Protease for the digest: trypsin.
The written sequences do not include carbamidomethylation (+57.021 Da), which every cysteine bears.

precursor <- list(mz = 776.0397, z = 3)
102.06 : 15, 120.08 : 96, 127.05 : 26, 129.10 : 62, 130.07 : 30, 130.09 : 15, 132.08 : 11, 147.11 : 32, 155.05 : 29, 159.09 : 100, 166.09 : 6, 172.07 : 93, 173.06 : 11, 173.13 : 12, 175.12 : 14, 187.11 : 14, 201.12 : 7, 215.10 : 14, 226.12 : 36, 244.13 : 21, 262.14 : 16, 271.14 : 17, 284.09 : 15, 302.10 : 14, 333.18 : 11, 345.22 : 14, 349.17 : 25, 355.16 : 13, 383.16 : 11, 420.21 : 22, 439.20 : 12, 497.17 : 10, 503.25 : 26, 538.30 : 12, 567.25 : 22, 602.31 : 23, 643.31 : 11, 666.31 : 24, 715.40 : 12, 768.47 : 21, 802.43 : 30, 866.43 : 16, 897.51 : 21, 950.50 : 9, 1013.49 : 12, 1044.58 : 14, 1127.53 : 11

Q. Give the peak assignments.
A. 120.08 (imm(F)), 129.10 (y1-H2O), 130.09 (y1-NH3), 147.11 (y1), 155.05 (b2-NH3), 159.09 (imm(W)), 166.09 (y3-H2O++), 172.07 (b2), 173.06 (int(GD)), 173.13 (int(SI-CO)), 187.11 (int(VD-CO)), 201.12 (int(SI)), 215.10 (int(VD)), 244.13 (y2-H2O), 262.14 (y2), 271.14 (b3), 349.17 (y3), 420.21 (y4), 503.25 (y5-CH4SO), 567.25 (y5), 602.31 (y6-CH4SO), 666.31 (y6), 715.40 (y7-CH4SO), 802.43 (y8-CH4SO), 866.43 (y8), 1013.49 (y9), 1127.53 (b11)

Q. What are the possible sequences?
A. GNVDVDKLNGDWFSIVM(ox)ASDK
Match probability: 99%
Also possible: -